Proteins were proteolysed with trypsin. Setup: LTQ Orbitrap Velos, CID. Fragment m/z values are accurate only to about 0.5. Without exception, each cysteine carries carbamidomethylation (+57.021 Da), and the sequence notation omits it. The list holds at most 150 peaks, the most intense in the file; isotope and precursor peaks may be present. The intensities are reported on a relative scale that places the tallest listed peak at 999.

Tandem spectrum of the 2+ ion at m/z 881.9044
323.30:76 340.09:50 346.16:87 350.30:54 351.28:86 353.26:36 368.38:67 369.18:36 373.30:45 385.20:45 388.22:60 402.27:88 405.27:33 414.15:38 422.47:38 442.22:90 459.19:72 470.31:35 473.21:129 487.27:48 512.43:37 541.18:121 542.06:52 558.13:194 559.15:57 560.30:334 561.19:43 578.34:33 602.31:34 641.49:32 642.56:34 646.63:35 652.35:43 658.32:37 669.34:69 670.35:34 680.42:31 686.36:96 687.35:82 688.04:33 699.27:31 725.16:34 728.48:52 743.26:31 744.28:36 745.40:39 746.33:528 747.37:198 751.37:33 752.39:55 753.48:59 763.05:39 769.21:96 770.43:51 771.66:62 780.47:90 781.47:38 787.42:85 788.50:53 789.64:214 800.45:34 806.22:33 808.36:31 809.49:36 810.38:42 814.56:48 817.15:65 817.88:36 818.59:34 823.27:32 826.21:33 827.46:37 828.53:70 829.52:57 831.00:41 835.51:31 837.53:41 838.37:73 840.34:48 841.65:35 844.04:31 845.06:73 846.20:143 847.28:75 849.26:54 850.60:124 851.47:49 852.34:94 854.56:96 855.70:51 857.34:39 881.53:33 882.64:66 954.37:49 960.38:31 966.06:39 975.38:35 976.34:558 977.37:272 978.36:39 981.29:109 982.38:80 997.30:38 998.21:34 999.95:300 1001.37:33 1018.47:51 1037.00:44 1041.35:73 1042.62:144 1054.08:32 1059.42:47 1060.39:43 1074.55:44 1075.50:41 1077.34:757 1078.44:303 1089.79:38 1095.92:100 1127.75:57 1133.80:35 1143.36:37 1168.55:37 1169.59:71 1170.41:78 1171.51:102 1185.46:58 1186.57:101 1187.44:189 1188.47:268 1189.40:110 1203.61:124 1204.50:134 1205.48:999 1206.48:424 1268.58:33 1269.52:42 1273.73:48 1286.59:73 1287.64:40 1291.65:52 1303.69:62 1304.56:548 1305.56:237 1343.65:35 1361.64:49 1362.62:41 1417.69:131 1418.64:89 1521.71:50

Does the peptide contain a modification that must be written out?
Yes. To report: a heavy SILAC label on K15.

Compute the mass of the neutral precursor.
That works out to 1761.794 Da: (m/z − 1.00728) × 2.

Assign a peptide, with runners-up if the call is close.
1) ANCLVQTTEWSACSK(+8) (0.99)

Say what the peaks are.
y3 +CSK(+8)	402.27
y4 +A	473.21
y5 +S	560.30
y6 +W	746.33
y8 +TE	976.34
y9 +T	1077.34
y10 +Q	1205.48
y11 +V	1304.56
y12 +L	1417.69
y13++ +C	789.64
b3 +ANC	346.16
b4 +L	459.19
b5 +V	558.13
b6 +Q	686.36
b7 +T	787.42
b10 +TEW	1203.61
b12 +SA	1361.64
b13 +C	1521.71
y7-H2O	857.34
y9-H2O	1059.42
y10-H2O	1187.44
y10-NH3	1188.47
y11-H2O	1286.59
y13-H2O++	780.47
b4-NH3	442.22
b5-NH3	541.18
b6-NH3	669.34
b10-H2O	1185.46
b10-NH3	1186.57
b12-H2O	1343.65
a6	658.32
b5-NH3 isotope	542.06
b5 isotope	559.15
y5 isotope	561.19
b6-NH3 isotope	670.35
y6 isotope	747.37
b7 isotope	788.50
y8 isotope	977.37
y9 isotope	1078.44
y10-NH3 isotope	1189.40
y10 isotope	1206.48
y11 isotope	1305.56
b12 isotope	1362.62
y12 isotope	1418.64

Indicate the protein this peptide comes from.
CCN family member 2 (CCN2, P29279), residues 197 to 211.

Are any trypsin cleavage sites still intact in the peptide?
None present.